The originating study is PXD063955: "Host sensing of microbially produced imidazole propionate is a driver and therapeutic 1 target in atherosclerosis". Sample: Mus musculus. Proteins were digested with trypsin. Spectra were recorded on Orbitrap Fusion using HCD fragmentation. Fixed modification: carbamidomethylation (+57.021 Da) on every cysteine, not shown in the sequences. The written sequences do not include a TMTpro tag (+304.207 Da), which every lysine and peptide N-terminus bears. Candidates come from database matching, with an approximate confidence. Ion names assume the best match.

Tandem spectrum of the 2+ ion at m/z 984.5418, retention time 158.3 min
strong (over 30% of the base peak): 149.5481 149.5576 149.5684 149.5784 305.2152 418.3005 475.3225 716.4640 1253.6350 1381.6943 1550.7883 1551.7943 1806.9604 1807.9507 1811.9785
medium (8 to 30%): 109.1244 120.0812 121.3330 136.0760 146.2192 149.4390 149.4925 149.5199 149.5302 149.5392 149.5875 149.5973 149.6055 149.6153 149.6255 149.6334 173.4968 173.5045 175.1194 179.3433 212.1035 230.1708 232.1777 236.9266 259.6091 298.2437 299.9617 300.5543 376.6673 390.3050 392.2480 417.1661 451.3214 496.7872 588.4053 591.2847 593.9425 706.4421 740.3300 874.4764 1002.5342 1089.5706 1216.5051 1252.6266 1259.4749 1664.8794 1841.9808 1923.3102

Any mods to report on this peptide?
No modification to report.

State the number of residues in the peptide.
The peptide is 16 residues long.

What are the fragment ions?
175.1194 y1 +R, 591.2847 y6, 874.4764 y9 +GLI, 1002.5342 y10 +Q, 1089.5706 y11 +S, 1252.6266 y12 +Y, 1550.7883 y15 +GLQ, 418.3005 b1 +L, 475.3225 b2 +G, 588.4053 b3 +L, 716.4640 b4 +Q, 390.3050 a1, 136.0760 immonium Y, 305.2152 tag ion, 1253.6350 y12 isotope

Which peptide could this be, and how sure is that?
- LGLQYSQGLISGSNAR 0.99

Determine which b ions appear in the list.
b1, b2, b3 and b4.